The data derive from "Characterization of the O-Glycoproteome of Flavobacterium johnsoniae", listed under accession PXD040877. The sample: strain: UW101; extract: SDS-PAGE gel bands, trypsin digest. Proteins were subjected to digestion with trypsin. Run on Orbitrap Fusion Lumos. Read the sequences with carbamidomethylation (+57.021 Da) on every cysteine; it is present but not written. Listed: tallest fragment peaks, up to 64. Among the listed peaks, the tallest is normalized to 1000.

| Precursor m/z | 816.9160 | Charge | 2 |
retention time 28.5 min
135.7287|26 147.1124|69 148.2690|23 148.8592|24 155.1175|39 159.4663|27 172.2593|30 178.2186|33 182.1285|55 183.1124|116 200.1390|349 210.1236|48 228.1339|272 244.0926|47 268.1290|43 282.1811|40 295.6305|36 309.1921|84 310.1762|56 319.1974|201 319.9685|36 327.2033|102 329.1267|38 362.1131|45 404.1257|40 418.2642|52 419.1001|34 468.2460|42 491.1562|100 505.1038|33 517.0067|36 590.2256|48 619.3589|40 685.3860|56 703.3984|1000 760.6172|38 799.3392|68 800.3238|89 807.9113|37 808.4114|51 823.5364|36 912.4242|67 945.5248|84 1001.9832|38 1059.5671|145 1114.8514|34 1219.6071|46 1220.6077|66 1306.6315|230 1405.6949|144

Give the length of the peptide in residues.
It has 15 residues.

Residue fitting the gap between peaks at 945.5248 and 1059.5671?
Spacing 114.0423 -> asparagine (N), residue mass 114.0429.

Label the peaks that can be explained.
703.3984 y7
200.1390 a2
228.1339 b2
1306.6315 y12
319.1974 y3
1059.5671 y10
1405.6949 y13
327.2033 b3
491.1562 int SCNE
800.3238 b7-NH3
945.5248 y9
309.1921 b3-H2O
147.1124 y1
799.3392 b7-H2O
912.4242 b8-H2O
1220.6077 y11 M+1
685.3860 y7-H2O
310.1762 b3-NH3
418.2642 y4
808.4114 prec-H2O(2+) M+1
210.1236 b2-H2O
244.0926 int NE
1219.6071 y11
362.1131 int SCN
404.1257 int CNE
807.9113 prec-H2O(2+)

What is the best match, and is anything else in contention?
{"QVVSCNEIPSTVTAK": "99%"}

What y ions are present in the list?
y1, y3, y4, y7, y9, y10, y11, y12 and y13.